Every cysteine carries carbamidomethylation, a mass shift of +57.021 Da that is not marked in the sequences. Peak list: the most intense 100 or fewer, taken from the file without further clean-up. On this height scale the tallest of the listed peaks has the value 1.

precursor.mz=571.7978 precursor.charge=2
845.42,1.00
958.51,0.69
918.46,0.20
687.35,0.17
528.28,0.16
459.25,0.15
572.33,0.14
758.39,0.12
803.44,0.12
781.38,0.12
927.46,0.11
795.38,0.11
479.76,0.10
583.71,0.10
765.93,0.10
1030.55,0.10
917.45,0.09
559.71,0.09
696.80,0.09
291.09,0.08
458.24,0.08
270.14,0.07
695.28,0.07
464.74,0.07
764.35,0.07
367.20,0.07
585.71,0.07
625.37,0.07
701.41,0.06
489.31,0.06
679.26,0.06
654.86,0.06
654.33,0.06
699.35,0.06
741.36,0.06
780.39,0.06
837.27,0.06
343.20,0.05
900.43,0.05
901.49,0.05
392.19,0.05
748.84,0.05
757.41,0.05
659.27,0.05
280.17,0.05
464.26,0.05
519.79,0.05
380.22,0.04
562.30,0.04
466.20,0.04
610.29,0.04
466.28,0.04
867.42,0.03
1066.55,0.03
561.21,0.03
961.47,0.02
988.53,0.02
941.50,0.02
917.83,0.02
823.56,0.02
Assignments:
459.25 y3 +FHR
687.35 y5 +DL
758.39 y6 +A
845.42 y7 +S
958.51 y8 +L
479.76 y8++
528.28 y9++ +P
941.50 y8-NH3
280.17 b3-H2O
Best hit: SPLSADLFHR, very strong
PTMs: none | Chemical formula: C51H79N15O15 | Precursor mass error: -6.1 ppm | Intensity explained: 42% | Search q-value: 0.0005 | From protein: Carboxylesterase 5A (Ces5a, Q6AW46) | Order not fixed by the main ion series: D6-L7, F8-R10

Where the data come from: Source species: Mus musculus. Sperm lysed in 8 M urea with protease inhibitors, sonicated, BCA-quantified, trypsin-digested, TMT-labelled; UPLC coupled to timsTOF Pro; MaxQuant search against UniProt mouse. Sample details: material: sperm from caudal epididymis; time: 8 weeks old; multiplexed genotypes: Tmem232 knockout and wild type. Enzyme used for proteolysis: trypsin. What were the spectra measured on? timsTOF Pro. The software merged each recognised isotope cluster into one peak at charge 1.